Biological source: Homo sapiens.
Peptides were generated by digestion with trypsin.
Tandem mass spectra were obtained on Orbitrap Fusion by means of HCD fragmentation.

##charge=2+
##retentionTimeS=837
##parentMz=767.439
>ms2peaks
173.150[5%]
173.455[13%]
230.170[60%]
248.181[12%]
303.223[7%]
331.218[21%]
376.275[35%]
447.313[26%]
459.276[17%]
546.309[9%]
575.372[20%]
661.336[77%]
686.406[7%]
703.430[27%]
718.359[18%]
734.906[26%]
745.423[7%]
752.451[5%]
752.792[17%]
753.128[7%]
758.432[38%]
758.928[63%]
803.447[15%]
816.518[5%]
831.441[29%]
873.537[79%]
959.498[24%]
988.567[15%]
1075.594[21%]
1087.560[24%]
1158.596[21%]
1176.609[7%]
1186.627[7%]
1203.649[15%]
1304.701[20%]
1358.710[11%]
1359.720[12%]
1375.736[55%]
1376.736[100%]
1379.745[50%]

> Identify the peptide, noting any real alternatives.
(+229.16)-TQSDGIQQAK(+229.16)
P(correct): 99%
Other possibilities: none in contention

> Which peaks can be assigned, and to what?
230.170 -> whole tag | 303.223 -> a1 | 331.218 -> b1 | 376.275 -> y1 | 447.313 -> y2 | 459.276 -> b2 | 546.309 -> b3 | 575.372 -> y3 | 661.336 -> b4 | 686.406 -> y4-NH3 | 703.430 -> y4 | 718.359 -> b5 | 758.432 -> precursor-H2O²⁺ | 758.928 -> precursor-NH3²⁺ | 803.447 -> a6 | 816.518 -> y5 | 831.441 -> b6 | 873.537 -> y6 | 959.498 -> b7 | 988.567 -> y7 | 1075.594 -> y8 | 1087.560 -> b8 | 1158.596 -> b9 | 1186.627 -> y9-NH3 | 1203.649 -> y9

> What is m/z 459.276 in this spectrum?
m/z: 459.276 | Ion: b2 | Description: the first 2 residues (TQ), charge 1+